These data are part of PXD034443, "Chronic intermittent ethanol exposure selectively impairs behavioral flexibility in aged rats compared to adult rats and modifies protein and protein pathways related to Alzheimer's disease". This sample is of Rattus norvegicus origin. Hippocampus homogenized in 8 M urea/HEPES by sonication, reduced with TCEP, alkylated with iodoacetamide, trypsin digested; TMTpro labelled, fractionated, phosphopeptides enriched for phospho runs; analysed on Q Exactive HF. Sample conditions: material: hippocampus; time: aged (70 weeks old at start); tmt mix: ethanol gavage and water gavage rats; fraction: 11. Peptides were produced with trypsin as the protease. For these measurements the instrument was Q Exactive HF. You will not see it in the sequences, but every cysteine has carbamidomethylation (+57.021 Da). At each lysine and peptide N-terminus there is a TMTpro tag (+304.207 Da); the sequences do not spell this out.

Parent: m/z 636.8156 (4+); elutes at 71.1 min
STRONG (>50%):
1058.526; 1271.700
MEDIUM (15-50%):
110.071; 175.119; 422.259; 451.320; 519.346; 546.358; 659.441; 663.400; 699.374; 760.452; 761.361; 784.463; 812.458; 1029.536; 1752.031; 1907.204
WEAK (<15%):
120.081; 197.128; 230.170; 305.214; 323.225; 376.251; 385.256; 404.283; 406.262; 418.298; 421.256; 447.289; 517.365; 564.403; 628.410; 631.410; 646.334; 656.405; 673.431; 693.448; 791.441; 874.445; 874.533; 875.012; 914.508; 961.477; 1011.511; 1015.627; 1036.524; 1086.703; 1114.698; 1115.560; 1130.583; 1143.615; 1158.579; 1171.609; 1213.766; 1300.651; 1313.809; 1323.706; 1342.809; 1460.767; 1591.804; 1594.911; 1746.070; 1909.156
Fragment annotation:
175.119	y1 +R
385.256	y3 +PI
646.334	y5 +CT
761.361	y6 +D
874.445	y7 +L
961.477	y8 +S
376.251	b1 +A
447.289	b2 +A
699.374	b4 +HD
812.458	b5 +L
1058.526	b7 +MD
1171.609	b8 +I
1300.651	b9 +E
784.463	a5
1143.615	a8
110.071	immonium H
305.214	tag ion
Peptide: AAHDLMDIEGEPSLDCTPIR
Assignment confidence: 99%
Not ruled out: none
Modified residues: only the fixed ones
Theoretical neutral mass: 2543.2321 Da
Precursor mass error: +0.5 ppm
Bond coverage: 13 of 19
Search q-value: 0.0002
Protein: Microtubule-actin cross-linking factor 1 (Macf1, D3ZHV2)
Position in protein: 1997-2016
Taxon: Rattus norvegicus